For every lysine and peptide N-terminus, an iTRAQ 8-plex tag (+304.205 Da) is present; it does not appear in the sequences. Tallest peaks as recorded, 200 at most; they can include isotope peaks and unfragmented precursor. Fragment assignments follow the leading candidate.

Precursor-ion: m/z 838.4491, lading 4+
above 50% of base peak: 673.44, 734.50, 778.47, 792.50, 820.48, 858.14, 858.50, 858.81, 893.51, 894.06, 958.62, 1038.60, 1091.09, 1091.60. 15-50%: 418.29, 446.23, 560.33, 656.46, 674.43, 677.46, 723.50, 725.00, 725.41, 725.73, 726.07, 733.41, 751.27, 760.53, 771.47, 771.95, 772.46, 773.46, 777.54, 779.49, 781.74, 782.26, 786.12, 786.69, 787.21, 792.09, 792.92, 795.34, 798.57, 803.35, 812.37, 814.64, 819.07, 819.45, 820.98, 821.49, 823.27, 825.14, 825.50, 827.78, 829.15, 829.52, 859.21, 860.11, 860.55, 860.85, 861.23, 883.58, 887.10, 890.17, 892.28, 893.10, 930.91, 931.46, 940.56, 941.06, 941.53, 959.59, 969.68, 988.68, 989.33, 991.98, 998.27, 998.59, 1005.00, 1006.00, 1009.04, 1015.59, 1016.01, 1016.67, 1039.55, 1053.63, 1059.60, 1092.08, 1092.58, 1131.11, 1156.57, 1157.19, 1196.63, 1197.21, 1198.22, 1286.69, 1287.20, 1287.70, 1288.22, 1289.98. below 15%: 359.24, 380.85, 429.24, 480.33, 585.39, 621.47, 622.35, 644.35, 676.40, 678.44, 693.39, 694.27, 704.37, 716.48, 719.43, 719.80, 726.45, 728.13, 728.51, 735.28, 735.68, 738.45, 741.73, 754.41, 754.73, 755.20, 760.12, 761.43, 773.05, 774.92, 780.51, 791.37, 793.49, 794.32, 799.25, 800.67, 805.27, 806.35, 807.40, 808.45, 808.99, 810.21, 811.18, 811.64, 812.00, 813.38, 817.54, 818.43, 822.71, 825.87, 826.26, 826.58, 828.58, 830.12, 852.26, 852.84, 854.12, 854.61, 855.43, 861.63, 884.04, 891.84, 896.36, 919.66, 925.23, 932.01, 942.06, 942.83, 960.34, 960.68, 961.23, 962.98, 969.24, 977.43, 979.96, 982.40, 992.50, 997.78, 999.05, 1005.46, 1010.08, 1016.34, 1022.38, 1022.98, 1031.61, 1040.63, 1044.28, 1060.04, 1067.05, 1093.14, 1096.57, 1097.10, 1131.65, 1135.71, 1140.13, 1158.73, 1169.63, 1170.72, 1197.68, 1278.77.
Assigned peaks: 359.24 = y3 +ALR, 446.23 = y4 +S, 560.33 = y5 +N, 673.44 = y6 +I, 772.46 = y7 +V, 958.62 = y8 +W, 1158.73 = y10 +SL, 890.17 = y13++ +STK, 1091.09 = y17++, 1286.69 = y20++ +PYM, 858.14 = y20+++, 418.29 = b1 +I, 677.46 = b4 +STA, 778.47 = b5 +T, 1038.60 = b7 +PY, 1169.63 = b8 +M, 786.69 = b12++, 1096.57 = b15++ +STK, 1140.13 = b16++ +S, 1196.63 = b17++ +L, 940.56 = y14++ or y8-H2O, 674.43 = y6 isotope, 678.44 = b4 isotope, 779.49 = b5 isotope, 959.59 = y8 isotope, 1039.55 = b7 isotope, 1170.72 = b8 isotope
Putative IDs:
- ISTATPYMN[Deamidated]GETSTKSLWVINSALR selected as M+1 (very likely)
Mods: deamidation on N9 | Elemental formula: C134[13C]14H241N37[15N]2O46S | Calculated monoisotopic mass: 3348.7849 Da | Share of listed intensity explained: 22% | Backbone bonds with an ion: 14 of 24 | Protein: Phosphatidylinositol 4,5-bisphosphate 3-kinase catalytic subunit alpha isoform (Pik3ca, P42337) | Precursor neutral mass: 3349.767 Da (M+1 peak) | Order not fixed by the main ion series: S2-A4, P6-Y7, N9-T12, S13-K15, A23-R25

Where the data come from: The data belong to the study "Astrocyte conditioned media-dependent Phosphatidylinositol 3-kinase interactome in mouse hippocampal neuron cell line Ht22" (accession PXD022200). Sampled organism(s): Mus musculus. The sample: strain: Ht22; material: cells; extract: PI3K p85 immunoprecipitate; mixed channels: astrocyte conditioned media x3, cell-free media x3, blocking-peptide negative control. Proteins were digested with trypsin. Setup: Orbitrap Fusion, CID. Low-resolution MS/MS; allow 0.5 m/z on fragment masses.